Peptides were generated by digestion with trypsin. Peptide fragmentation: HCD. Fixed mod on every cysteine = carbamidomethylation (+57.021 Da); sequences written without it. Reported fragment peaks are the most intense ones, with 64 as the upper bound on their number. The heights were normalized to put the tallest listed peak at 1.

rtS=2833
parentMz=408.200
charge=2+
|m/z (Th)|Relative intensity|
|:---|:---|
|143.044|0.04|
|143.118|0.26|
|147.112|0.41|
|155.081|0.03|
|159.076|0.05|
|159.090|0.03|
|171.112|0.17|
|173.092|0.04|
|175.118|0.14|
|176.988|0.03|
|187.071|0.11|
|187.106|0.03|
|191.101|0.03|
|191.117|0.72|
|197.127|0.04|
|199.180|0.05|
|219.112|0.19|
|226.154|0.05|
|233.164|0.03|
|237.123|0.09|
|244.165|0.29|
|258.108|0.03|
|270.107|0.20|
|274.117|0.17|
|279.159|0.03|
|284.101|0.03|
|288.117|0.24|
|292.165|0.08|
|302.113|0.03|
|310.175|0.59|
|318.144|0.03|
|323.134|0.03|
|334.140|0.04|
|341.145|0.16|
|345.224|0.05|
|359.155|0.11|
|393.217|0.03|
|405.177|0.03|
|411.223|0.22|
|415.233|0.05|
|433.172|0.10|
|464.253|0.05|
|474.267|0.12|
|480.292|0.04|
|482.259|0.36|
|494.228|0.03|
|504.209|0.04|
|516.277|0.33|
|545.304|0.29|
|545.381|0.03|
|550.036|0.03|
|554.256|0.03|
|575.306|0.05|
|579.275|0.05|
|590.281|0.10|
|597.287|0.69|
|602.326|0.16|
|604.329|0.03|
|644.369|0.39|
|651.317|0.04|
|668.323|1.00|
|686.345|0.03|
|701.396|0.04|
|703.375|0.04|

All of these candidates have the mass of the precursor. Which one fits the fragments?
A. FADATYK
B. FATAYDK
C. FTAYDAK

A
A count of matched b and y ions gives 9 for A, 5 for B and 2 for C.

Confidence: confident
Annotated peaks:
| m/z | ion |
|---|---|
| 668.323 | y_6 |
| 191.117 | a_2 |
| 597.287 | y_5 |
| 310.175 | y_2 |
| 147.112 | y_1 |
| 482.259 | y_4 |
| 288.117 | internal DAT |
| 411.223 | y_3 |
| 270.107 | internal DAT-H2O |
| 219.112 | b_2 |
| 187.071 | internal AD |
| 359.155 | internal ADAT |
| 292.165 | y_2-H2O |
| 579.275 | y_5-H2O |
| 464.253 | y_4-H2O |
| 159.076 | internal AD-CO |
| 334.140 | b_3 |
| 173.092 | internal AT |
| 155.081 | internal AT-H2O |
| 258.108 | internal ADA |
| 405.177 | b_4 |